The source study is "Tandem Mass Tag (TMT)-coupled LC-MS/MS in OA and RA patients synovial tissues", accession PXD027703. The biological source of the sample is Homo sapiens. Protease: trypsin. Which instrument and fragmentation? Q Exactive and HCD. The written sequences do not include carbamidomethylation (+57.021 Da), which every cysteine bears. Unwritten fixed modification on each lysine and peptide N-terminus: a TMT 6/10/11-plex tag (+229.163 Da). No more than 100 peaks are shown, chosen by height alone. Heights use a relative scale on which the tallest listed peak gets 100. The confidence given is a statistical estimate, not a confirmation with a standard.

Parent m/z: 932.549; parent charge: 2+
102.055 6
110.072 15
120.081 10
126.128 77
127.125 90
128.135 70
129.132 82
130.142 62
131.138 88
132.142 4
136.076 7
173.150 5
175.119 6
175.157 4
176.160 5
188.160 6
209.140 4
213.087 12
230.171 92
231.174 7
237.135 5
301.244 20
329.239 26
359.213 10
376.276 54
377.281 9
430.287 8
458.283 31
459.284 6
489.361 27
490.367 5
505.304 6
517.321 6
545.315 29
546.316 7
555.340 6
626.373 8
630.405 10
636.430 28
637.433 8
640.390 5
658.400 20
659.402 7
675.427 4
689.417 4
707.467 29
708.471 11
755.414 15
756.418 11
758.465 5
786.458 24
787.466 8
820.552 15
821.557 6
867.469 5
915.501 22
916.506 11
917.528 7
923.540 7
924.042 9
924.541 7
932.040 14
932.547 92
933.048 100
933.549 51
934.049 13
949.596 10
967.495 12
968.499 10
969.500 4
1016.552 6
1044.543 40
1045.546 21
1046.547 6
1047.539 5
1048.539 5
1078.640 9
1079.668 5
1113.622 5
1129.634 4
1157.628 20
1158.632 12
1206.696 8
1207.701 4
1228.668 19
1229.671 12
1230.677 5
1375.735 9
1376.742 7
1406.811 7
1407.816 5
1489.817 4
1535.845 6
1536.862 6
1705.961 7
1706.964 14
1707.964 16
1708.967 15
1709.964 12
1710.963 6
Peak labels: 102.055 is imm E, 120.081 is imm F, 126.128 is tag reporter, 127.125 is tag reporter, 128.135 is tag reporter, 129.132 is tag reporter, 130.142 is tag reporter, 131.138 is tag reporter, 132.142 is tag reporter iso1, 230.171 is tag ion, 231.174 is tag ion iso1, 301.244 is a1, 329.239 is b1, 376.276 is y1, 377.281 is y1 iso1, 430.287 is a2, 458.283 is b2, 459.284 is b2 iso1, 489.361 is y2, 490.367 is y2 iso1, 517.321 is a3, 545.315 is b3, 546.316 is b3 iso1, 630.405 is a4, 636.430 is y3, 637.433 is y3 iso1, 640.390 is b4-H2O, 658.400 is b4, 659.402 is b4 iso1, 707.467 is y4, 708.471 is y4 iso1, 758.465 is a5, 786.458 is b5, 787.466 is b5 iso1, 820.552 is y5, 821.557 is y5 iso1, 915.501 is b6, 916.506 is b6 iso1, 923.540 is precursor-H2O++, 924.042 is precursor-NH3++, 924.541 is precursor-NH3++ iso1, 932.547 is precursor++, 933.048 is precursor++ iso1, 933.549 is precursor++ iso2, 934.049 is precursor++ iso3, 949.596 is y6, 1016.552 is a7, 1044.543 is b7, 1045.546 is b7 iso1, 1046.547 is b7 iso2, 1078.640 is y7, 1129.634 is a8, 1157.628 is b8, 1158.632 is b8 iso1, 1206.696 is y8, 1207.701 is y8 iso1, 1228.668 is b9, 1229.671 is b9 iso1, 1230.677 is b9 iso2, 1375.735 is b10, 1376.742 is b10 iso1, 1406.811 is y10, 1407.816 is y10 iso1, 1535.845 is y11
Interpretation: VESLQEEIAFLK [99%]
Intensity explained: 84%
Cleavages seen: 11 of 11
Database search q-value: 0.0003
Source protein: Vimentin (VIM, P08670)
Residues: 224-235
Taxon: Homo sapiens
Observed mass: 1863.083 Da
Order not shown by the fragments: none